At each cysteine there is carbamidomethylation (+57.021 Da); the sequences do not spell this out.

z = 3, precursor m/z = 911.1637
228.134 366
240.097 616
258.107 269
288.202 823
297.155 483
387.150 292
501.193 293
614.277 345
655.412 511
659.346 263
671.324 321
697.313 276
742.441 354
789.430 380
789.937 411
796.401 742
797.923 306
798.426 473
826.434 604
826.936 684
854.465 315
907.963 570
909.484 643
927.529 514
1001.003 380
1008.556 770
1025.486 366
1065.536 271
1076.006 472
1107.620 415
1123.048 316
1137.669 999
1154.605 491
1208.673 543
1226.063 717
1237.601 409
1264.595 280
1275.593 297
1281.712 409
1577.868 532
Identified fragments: y(6) (655.412) | y(7) (742.441) | y(9) (927.529) | y(11) (1137.669) | y(13) (1281.712) | y(16) (1577.868) | y(16)²⁺ (789.430) | b(2) (228.134) | b(10) (1154.605) | b(15)²⁺ (797.923) | int PAQ (297.155) | int PPMTMI (671.324) | y(16)²⁺ isotope (789.937) | b(15)²⁺ isotope (798.426)
Sequence: QVQKPPMTMIPAQGSPLGQSPQLGLK
Match probability: 90%
Modifications: none; Theoretical neutral mass: 2730.4561 Da; Precursor error: +4.8 ppm; Intensity explained: 35%; Cleavages seen: 7 of 25; Protein match: Eukaryotic translation initiation factor 4 gamma 2 (EIF4G2, A0A671XJ53); Taxon: Sparus aurata; Observed mass: 2730.469 Da; Residues the ladder does not order: Q1-V2, Q3-I10, P11-Q13, G14-S15, P16-L17, G18-Q19, P21-K26

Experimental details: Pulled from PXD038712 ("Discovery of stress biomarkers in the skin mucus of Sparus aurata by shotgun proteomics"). Organism: Sparus aurata. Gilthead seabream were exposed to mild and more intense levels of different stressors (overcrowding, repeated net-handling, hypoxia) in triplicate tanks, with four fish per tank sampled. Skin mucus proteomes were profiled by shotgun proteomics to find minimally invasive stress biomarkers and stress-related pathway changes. Experimental condition: material: skin mucus; treatment: hypoxia. Proteolytic enzyme: trypsin. The peptides were measured on Q Exactive.